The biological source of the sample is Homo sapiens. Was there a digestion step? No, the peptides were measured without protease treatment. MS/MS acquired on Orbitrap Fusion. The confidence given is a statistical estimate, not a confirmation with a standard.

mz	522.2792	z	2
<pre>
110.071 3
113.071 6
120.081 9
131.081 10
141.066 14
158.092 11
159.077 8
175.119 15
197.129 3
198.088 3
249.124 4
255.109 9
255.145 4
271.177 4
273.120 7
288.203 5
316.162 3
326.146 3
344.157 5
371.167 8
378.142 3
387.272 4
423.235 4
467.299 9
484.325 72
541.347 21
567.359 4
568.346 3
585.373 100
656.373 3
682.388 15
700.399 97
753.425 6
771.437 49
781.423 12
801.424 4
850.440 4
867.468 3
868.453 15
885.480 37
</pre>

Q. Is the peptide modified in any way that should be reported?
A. No modifications to list.

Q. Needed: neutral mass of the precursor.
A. The calculation (m/z − 1.00728) × 2 returns 1042.544 Da.

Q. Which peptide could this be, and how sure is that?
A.
* GTNADTPVLR, 99%

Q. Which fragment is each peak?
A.
y5	585.37
y6	700.40
y4	484.33
y7	771.44
y8	885.48
y8-NH3	868.45
y6-H2O	682.39
y1	175.12
b2-H2O	141.07
y1-NH3	158.09
a2	131.08
y4-NH3	467.30
b3-H2O	255.11
b2	159.08
b3	273.12
y7-H2O	753.43
y2	288.20
b4	344.16
y2-NH3	271.18
y3	387.27
y5-H2O	567.36
int. PV	197.13
y8-H2O	867.47
a4	316.16
y5-NH3	568.35
b4-H2O	326.15

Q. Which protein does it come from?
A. SCL-interrupting locus protein (STIL, Q15468), residues 1187 to 1196.

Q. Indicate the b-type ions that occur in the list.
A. b2, b3 and b4.

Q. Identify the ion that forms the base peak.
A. Ion y5 is the peak at m/z 585.373: the last 5 residues (TPVLR), charge 1+.